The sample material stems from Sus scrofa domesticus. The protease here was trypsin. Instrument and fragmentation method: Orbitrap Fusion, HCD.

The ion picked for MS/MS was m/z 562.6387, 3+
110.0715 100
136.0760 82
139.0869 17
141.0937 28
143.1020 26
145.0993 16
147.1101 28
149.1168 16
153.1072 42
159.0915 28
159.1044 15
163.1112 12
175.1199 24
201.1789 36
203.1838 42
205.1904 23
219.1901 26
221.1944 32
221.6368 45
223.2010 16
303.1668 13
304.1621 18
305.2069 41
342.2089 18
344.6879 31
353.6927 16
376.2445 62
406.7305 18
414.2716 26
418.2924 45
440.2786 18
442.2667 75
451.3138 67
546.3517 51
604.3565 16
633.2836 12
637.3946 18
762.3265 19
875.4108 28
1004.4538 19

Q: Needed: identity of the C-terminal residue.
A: It is lysine (K).

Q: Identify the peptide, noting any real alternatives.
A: (+304.21)-HYTLDDWK(+304.21) (probable)

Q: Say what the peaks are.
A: 110.0715 immonium H; 136.0760 immonium Y; 159.0915 immonium W; 221.6368 b1++; 303.1668 b2++; 305.2069 whole tag; 344.6879 b3-H2O++; 353.6927 b3++; 414.2716 a1; 442.2667 b1; 451.3138 y1; 637.3946 y2

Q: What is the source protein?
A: GMP reductase (GMPR, A0A5G2QD15), residues 79 to 86.

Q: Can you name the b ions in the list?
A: b1, b2 and b3.